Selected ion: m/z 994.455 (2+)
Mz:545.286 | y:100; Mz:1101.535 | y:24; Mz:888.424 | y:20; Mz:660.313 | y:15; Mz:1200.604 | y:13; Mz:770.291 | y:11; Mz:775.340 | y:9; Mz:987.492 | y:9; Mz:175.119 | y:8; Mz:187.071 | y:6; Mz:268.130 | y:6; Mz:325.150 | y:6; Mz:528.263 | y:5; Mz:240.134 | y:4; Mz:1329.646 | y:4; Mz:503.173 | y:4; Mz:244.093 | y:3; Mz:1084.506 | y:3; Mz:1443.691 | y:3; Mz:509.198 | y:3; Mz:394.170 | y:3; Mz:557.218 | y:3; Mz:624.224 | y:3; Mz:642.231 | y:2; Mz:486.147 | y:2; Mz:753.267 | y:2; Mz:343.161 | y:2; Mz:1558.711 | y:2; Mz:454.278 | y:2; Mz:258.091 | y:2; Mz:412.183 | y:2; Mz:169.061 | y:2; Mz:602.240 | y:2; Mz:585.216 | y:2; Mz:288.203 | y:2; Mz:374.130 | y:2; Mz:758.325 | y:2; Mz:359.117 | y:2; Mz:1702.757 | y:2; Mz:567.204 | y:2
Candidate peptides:
1. EGVGSDNEVNVLDDPC(cam)LR: 0.99
PTMs: carbamidomethylation on C16; Formula: C80H130N24O33S; Theoretical neutral mass: 1986.8953 Da; Matched intensity: 89%; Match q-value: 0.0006; Precursor neutral mass: 1986.895 Da; Order not fixed by the main ion series: E1-G2, P15-C16
Explained peaks: 175.119 = y1; 288.203 = y2; 545.286 = y4; 660.313 = y5; 775.340 = y6; 888.424 = y7; 987.492 = y8; 1101.535 = y9; 1200.604 = y10; 1329.646 = y11; 1443.691 = y12; 1558.711 = y13; 1702.757 = y15; 187.071 = b2; 343.161 = b4; 528.263 = y4-NH3; 1084.506 = y9-NH3; 169.061 = b2-H2O; 268.130 = b3-H2O; 325.150 = b4-H2O; 412.183 = b5-H2O; 642.231 = b7-NH3; 770.291 = b8-H2O; 244.093 = internal NE; 258.091 = internal PC(cam); 359.117 = internal DNE; 374.130 = internal GSDN

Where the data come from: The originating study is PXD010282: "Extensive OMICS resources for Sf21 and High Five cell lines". Species in the dataset: Spodoptera frugiperda and Trichoplusia ni. Sample conditions: strain: Sf21; material: cells; extract: tryptic peptides, high pH reversed-phase prefractionated; method: MaxQuant Andromeda peak list, HCD FTMS. For digestion, trypsin was used. Note that fragments of known charge are reported as if singly charged.